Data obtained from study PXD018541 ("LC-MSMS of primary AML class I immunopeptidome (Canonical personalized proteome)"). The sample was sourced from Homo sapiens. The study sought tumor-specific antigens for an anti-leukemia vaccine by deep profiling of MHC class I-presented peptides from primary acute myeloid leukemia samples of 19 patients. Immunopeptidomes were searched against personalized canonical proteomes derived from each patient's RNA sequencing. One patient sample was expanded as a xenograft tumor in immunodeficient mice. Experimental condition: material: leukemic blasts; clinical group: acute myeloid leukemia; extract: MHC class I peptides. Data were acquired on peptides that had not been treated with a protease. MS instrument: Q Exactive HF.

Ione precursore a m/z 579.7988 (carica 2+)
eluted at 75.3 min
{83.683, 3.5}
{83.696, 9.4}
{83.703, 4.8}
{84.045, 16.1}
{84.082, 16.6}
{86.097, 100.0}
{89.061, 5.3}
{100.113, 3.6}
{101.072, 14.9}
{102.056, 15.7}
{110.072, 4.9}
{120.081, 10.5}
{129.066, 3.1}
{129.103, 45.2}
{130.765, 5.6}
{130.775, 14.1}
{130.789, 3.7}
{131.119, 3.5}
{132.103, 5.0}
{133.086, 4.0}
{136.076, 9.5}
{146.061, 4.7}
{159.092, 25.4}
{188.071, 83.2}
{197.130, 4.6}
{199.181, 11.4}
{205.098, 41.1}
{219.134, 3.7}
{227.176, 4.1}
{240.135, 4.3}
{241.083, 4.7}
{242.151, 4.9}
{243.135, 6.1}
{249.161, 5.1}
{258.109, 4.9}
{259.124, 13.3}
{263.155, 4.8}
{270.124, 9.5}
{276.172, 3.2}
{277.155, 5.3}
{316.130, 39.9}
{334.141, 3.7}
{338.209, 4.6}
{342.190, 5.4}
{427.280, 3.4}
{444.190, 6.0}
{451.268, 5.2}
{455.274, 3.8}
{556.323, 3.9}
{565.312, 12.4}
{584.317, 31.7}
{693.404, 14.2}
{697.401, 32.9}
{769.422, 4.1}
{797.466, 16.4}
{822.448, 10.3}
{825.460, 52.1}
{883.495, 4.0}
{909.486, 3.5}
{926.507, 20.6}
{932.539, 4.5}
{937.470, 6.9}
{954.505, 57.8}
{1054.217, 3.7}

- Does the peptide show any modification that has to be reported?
  No, there is none to report.

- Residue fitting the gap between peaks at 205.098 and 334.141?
  Subtraction gives 129.043, which matches the residue mass of glutamate (E) (129.043).

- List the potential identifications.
  1. NARIELQEW: near certain

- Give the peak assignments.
  84.045 (immonium E-H2O); 86.097 (immonium L/I); 101.072 (immonium Q); 102.056 (immonium E); 159.092 (immonium W); 205.098 (y1); 219.134 (b4-H2O²⁺); 242.151 (internal LQ); 243.135 (internal IE); 258.109 (internal QE); 316.130 (y2-H2O); 334.141 (y2); 342.190 (b3); 427.280 (a4); 444.190 (y3-H2O); 455.274 (b4); 556.323 (a5); 584.317 (b5); 697.401 (b6); 797.466 (a7); 825.460 (b7); 926.507 (a8); 937.470 (b8-NH3); 954.505 (b8)

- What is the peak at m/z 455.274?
  The peak at m/z 455.274 comes from b4, that is, the first 4 residues (NARI), charge 1+.

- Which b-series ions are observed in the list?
  b3, b4, b5, b6, b7 and b8.

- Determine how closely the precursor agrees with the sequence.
  From the calculated m/z, 579.7987, an error of +0.1 ppm follows.